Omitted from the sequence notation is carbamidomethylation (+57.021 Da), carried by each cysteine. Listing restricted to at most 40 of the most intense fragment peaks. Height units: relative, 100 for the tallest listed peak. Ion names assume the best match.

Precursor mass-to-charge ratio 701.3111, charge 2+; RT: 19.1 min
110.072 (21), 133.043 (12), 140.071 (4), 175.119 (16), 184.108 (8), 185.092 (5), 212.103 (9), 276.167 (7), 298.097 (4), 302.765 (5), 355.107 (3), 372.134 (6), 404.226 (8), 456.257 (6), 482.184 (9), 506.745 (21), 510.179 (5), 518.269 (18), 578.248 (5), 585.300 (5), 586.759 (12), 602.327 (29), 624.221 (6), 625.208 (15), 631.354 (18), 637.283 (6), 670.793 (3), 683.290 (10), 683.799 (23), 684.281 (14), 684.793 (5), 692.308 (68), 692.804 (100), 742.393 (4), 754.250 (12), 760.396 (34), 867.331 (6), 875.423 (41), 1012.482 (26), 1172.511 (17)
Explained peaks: 175.119: y1 +R, 276.167: y2 +T, 404.226: y3 +Q, 518.269: y4 +N, 631.354: y5 +L, 760.396: y6 +E, 875.423: y7 +N[Deamidated], 1012.482: y8 +H, 506.745: y8++, 1172.511: y9 +C, 586.759: y9++, 637.283: y10++ +T, 742.393: y6-H2O, 578.248: y9-NH3++, 212.103: b2-H2O, 372.134: b3-H2O, 510.179: b4-NH3, 624.221: b5-H2O, 625.208: b5-NH3, 754.250: b6-NH3, 867.331: b7-NH3, 692.308: parent-H2O++, 692.804: parent-NH3++, 298.097: int(CH), 110.072: imm(H), 133.043: imm(C(cam))
Suggested sequence: QTCHN[Deamidated]ELNQTR 0.99
PTMs: deamidation on N5 | Formula: C54H88N20O22S | Theoretical neutral mass: 1400.6103 Da | Mass error: -1.9 ppm | Share of listed intensity explained: 79% | Backbone bonds with an ion: 10 of 10 | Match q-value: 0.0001 | Neutral mass: 1400.608 Da | Order taken from the database: none

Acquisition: The sample derives from Drosophila melanogaster. Sample details: material: flight muscle. Digestion was done with trypsin. Acquisition details: instrument Q Exactive HF, fragmentation HCD.